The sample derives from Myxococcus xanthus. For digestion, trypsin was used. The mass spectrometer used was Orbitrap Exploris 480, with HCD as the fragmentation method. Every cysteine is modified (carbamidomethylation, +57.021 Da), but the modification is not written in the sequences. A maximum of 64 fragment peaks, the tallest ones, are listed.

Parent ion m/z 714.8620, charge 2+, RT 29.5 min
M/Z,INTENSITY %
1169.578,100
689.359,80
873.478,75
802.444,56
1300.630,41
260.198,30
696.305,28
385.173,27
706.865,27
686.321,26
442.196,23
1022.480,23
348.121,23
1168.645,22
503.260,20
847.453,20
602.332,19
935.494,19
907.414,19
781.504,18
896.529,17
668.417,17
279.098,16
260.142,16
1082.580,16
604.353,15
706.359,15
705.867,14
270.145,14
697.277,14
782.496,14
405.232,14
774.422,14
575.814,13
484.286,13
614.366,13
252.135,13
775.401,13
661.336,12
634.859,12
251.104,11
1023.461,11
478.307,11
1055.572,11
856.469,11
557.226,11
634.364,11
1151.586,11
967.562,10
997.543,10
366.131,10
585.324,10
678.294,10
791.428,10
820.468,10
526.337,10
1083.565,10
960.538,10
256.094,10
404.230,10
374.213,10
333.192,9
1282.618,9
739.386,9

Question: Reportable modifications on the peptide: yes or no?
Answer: No.

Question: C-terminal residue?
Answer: The residue is lysine (K).

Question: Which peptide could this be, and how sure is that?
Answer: KMSFDDLNAFIK
Confidence: 0.99
Also possible: -

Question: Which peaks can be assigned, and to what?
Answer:
260.142 → b2
260.198 → y2
478.307 → y4
705.867 → parent-H2O^2+
706.359 → parent-NH3^2+
802.444 → y7-H2O
820.468 → y7
935.494 → y8
1022.480 → b9
1151.586 → y10-H2O
1169.578 → y10
1282.618 → b11
1300.630 → y11

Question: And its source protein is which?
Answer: B12-binding domain-containing protein (BHS09_21630, A0AAE6KTH2), residues 90 to 101 (other genes whose proteins hold it: 1).

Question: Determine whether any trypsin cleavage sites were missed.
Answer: Count: 1. Location: after K1.